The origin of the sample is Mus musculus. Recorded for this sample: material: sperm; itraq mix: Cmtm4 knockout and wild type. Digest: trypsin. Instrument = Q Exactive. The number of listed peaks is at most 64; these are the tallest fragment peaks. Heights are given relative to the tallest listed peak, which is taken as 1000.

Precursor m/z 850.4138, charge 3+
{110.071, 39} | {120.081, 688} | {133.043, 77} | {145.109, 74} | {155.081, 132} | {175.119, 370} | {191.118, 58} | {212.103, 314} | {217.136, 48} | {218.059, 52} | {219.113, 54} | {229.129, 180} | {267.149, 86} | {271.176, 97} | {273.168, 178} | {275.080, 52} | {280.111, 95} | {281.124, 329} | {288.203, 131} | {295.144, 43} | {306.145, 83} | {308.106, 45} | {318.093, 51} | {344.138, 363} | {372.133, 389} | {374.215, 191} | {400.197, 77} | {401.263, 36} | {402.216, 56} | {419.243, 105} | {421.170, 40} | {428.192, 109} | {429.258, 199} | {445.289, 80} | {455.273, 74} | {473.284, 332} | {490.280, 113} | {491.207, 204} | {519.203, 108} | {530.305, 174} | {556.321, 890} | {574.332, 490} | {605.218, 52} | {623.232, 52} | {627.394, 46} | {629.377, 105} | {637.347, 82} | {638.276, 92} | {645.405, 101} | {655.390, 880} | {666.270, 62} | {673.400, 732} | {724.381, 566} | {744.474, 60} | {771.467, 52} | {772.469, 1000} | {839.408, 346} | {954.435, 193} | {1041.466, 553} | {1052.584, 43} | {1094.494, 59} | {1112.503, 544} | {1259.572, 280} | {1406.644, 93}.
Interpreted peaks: y1 175.119; y2 288.203; y3 419.243; y4 490.280; y5 637.347; y6 724.381; y7 839.408; y8 954.435; y9 1041.466; y10 1112.503; y11 1259.572; y12 1406.644; b1 273.168; b2 374.215; b3 473.284; b4 574.332; b5 673.400; b6 772.469; y2-NH3 271.176; y3-NH3 402.216; y10-H2O 1094.494; b3-H2O 455.273; b4-H2O 556.321; b5-H2O 655.390; a3 445.289; a5 645.405; a6 744.474; internal PG 155.081; internal FA-CO 191.118; internal PGG 212.103; internal GC[Carbamidomethyl] 218.059; internal FA 219.113; internal FF-CO 267.149; internal GGC[Carbamidomethyl] 275.080; internal C[Carbamidomethyl]F-CO 280.111; internal FF 295.144; internal FAS 306.145; internal C[Carbamidomethyl]F 308.106; internal SDD 318.093; internal PGGC[Carbamidomethyl] 372.133; internal FASD 421.170; internal PGGC[Carbamidomethyl]F 519.203; internal PGGC[Carbamidomethyl]FF 666.270; imm. F 120.081; imm. C(cam) 133.043; whole tag 145.109
Rank 1: [iTRAQ4plex]-QTVTVVPGGC[Carbamidomethyl]FFASDDSFAMIR [99%]
Calculated monoisotopic mass: 2548.2212 Da
Precursor error: -0.6 ppm
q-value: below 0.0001
Measured neutral mass: 2548.220 Da
Order not shown by the fragments: P7-C10